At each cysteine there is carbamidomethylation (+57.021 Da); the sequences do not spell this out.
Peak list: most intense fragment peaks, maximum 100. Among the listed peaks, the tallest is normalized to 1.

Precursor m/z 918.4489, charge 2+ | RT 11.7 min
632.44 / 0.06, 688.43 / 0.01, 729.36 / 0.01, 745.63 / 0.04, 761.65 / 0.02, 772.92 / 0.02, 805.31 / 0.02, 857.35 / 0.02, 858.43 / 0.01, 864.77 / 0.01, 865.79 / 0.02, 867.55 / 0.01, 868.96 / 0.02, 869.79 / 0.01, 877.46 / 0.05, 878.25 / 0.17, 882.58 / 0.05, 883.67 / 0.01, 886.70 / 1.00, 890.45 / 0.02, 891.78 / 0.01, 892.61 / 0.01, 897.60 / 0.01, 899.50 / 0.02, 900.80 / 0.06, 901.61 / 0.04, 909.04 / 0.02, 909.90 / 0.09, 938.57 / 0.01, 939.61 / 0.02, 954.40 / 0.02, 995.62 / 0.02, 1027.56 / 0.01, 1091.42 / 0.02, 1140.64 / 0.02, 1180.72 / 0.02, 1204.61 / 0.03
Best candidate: unknown
Precursor neutral mass: 1834.883 Da

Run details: The sample was sourced from Homo sapiens. The HEK293T-expressed variants and wild-type G6PD were grown with or without lysine deacetylase inhibitors, and LC-MS/MS was used to confirm the site-specific acetylation and look for other acetylation sites. The sample: strain: HEK293T; material: Flag-immunopurified G6PD from cells; genotype: G6PD site-specific acetyl-lysine K408; extract: in-gel trypsin digest of G6PD band. Protein digestion was performed with trypsin. Fragmentation by CID; spectra measured on LTQ Orbitrap. Fragment tolerance: 0.5 m/z.